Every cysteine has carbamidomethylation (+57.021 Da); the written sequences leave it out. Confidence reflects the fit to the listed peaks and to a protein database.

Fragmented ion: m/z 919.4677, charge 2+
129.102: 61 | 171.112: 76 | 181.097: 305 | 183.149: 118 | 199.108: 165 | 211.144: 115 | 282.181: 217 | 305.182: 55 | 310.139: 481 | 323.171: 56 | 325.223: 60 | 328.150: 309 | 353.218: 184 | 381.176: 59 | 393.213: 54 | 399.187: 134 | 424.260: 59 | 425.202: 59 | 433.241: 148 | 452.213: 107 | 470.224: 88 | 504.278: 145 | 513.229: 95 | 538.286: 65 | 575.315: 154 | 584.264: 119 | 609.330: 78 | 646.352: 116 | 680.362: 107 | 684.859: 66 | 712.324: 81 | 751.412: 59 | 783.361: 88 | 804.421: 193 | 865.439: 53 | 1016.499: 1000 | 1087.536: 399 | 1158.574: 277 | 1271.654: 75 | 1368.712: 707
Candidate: AAPTEPLAAPDSAAAAGAASK
Estimated confidence: 99%
PTMs: none | Monoisotopic mass: 1836.9218 Da | Precursor mass error: -0.5 ppm | Matched intensity: 90% | Protein match: Triokinase and FMN cyclase (TKFC, A0AC11BKL8) | Protein's organism: Ovis aries | Observed mass: 1836.921 Da | Residues whose order the peaks leave open: A1-E5, P10-D11, S12-A13, G17-A18, A19-K21
Interpreted peaks: 129.102 [y1-H2O], 171.112 [int(PT-CO)], 181.097 [int(PT-H2O)], 183.149 [int(PL-CO)], 199.108 [int(PT)], 211.144 [int(PL)], 282.181 [int(PLA)], 305.182 [y3], 310.139 [int(PTE-H2O)], 323.171 [b4-H2O], 328.150 [int(PTE)], 353.218 [int(PLAA)], 399.187 [int(APTE)], 425.202 [int(PTEP)], 433.241 [y5], 452.213 [b5-H2O], 470.224 [b5], 504.278 [y6], 513.229 [int(PDSAAA)], 538.286 [int(PTEPL)], 575.315 [y7], 646.352 [y8], 680.362 [b7], 684.859 [y16^2], 804.421 [y10], 1016.499 [y12], 1087.536 [y13], 1158.574 [y14], 1271.654 [y15], 1368.712 [y16]

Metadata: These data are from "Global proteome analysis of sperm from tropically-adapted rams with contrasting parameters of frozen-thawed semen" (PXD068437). The sample originates from Ovis aries. Label-free shotgun proteomics of sperm from tropically adapted hair rams classified as high or low semen freezability based on the loss of post-thaw motility. Each ram contributed two pooled sperm samples, from odd- and even-numbered collection days, each run in technical duplicate. The aim was to find proteins linked to sperm cryotolerance. The sample: strain: hair sheep. The peptides come from proteins digested with trypsin. The mass spectrometer was Q Exactive Plus.